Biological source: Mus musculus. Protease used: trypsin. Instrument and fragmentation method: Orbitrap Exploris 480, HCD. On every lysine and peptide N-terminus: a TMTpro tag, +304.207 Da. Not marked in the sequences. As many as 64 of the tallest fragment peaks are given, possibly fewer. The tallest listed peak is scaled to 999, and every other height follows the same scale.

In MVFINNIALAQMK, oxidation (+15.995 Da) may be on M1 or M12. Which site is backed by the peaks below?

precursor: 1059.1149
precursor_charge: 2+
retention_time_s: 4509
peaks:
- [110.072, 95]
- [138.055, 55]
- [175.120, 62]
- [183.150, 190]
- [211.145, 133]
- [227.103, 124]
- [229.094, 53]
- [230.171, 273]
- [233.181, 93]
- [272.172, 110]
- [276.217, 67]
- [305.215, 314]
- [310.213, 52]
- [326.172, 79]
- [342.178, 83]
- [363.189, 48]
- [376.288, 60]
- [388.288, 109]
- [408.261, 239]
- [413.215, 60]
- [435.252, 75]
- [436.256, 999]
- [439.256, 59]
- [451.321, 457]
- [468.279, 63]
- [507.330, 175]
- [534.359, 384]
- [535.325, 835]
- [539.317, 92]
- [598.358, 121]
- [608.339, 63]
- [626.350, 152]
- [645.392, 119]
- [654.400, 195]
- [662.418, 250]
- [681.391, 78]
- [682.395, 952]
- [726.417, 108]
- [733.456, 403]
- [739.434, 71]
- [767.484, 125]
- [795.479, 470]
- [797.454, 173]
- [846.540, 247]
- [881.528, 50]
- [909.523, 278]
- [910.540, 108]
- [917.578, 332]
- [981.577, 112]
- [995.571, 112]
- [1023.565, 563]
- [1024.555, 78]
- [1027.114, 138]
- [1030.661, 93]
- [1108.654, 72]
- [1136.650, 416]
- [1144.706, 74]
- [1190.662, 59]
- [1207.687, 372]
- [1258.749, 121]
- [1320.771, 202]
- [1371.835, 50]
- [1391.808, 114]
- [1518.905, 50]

Judged by b1+ at 436.256, b2+ at 535.325 and b3+ at 682.395, the fit is to M12 and not to M1. Site: M12. Peptide: MVFINNIALAQM[Oxidation]K.

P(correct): 0.99
Interpreted peaks: 229.094 (internal NN) | 305.215 (cleaved tag) | 342.178 (internal INN) | 408.261 (a1+) | 413.215 (internal NNIA) | 436.256 (b1+) | 451.321 (y1+) | 507.330 (a2+) | 534.359 (y2-CH4SO+) | 535.325 (b2+) | 539.317 (y7-NH3++) | 598.358 (y2+) | 654.400 (a3+) | 662.418 (y3-CH4SO+) | 682.395 (b3+) | 726.417 (y3+) | 733.456 (y4-CH4SO+) | 767.484 (a4+) | 795.479 (b4+) | 797.454 (y4+) | 846.540 (y5-CH4SO+) | 881.528 (a5+) | 909.523 (b5+) | 910.540 (y5+) | 917.578 (y6-CH4SO+) | 981.577 (y6+) | 995.571 (a6+) | 1023.565 (b6+) | 1027.114 (parent-CH4SO++) | 1030.661 (y7-CH4SO+) | 1108.654 (a7+) | 1136.650 (b7+) | 1144.706 (y8-CH4SO+) | 1190.662 (b8-NH3+) | 1207.687 (b8+) | 1258.749 (y9-CH4SO+) | 1320.771 (b9+) | 1371.835 (y10-CH4SO+) | 1391.808 (b10+) | 1518.905 (y11-CH4SO+)